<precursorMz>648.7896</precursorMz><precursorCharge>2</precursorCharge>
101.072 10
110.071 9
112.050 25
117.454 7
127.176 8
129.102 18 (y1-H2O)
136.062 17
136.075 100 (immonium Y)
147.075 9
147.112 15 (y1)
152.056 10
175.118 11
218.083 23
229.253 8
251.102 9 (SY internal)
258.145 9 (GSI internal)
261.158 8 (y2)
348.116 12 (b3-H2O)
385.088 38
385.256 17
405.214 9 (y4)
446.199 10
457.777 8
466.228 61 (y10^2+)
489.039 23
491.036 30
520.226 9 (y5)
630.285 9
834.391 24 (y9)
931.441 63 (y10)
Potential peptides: {"DSYPGGSIDSGNK": "99%"}
Modified residues: none | Formula: C53H81N15O23 | Precursor error: +1.3 ppm | Matched intensity: 55% | Cleavages seen: 6 of 12

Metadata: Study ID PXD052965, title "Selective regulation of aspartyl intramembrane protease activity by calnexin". Taxonomy: Mus musculus. Conditions of this sample: material: testis; treatment: immunoprecipitation with anti-SPPL2c beads; extract: 0.5% DDM lysate, on-bead tryptic digest. Digestion: trypsin. For these measurements the instrument was Q Exactive HF.